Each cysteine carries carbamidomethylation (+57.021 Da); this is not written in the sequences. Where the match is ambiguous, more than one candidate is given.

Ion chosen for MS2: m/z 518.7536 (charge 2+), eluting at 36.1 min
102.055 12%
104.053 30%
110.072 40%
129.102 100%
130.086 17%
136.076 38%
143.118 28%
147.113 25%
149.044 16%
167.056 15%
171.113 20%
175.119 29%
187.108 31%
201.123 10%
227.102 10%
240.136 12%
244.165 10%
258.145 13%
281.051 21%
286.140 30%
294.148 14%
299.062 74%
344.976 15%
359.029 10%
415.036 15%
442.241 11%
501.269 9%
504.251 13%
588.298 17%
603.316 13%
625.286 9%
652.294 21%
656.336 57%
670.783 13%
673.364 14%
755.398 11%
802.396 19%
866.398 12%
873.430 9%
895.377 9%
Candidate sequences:
* VADVSGDVM(ox)K, 99%
Formula: C42H73N11O17S; Share of listed intensity explained: 42%; Bonds covered: 5 of 9; Source protein: Staphylococcal nuclease domain-containing protein 1 (DPMN_051193, A0A9D4CJC2); Protein positions: 501-510
Labelled peaks:
147.113 y1
294.148 y2
652.294 y6
866.398 y8
171.113 b2
286.140 b3
129.102 y1-H2O
130.086 y1-NH3
501.269 y5-CH4SO
588.298 y6-CH4SO
802.396 y8-CH4SO
873.430 y9-CH4SO
143.118 a2
258.145 a3
104.053 imm M

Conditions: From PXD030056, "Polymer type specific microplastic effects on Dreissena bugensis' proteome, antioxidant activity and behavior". Organism of origin: Dreissena rostriformis bugensis. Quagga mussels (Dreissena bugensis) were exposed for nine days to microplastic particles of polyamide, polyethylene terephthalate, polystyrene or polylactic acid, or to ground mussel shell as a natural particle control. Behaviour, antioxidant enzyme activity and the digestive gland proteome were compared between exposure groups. Conditions of this sample: material: digestive gland. Digested with trypsin. Analysis was carried out on Q Exactive HF-X.